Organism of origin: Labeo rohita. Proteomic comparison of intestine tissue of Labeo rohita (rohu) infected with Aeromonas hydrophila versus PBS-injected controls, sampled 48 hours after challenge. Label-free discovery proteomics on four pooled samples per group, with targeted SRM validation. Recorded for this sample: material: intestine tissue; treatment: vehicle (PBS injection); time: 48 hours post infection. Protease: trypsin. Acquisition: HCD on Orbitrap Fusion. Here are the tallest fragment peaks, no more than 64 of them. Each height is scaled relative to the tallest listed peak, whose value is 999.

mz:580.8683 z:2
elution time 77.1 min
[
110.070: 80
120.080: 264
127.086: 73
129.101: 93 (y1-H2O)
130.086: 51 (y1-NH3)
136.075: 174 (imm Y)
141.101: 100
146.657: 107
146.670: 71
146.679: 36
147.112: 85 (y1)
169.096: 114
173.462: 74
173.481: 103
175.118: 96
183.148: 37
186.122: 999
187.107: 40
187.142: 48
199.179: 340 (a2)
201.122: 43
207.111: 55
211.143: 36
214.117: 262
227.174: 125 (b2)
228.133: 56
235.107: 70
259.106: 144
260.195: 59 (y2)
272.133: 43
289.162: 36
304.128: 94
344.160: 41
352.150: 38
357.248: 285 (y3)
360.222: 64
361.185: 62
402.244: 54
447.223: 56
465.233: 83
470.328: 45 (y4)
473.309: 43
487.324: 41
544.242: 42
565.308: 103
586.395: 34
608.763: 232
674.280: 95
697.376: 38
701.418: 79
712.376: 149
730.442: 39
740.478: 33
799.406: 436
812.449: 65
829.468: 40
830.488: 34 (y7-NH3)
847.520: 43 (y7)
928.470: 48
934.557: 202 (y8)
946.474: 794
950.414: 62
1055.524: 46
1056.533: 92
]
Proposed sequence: LISYTIIPLK (99%)
Elemental formula: C57H97N11O14
Precursor mass error: +0.3 ppm
Explained intensity: 20%
Bond coverage: 6 of 9
Neutral mass: 1159.722 Da
Residues the ladder does not order: Y4-I6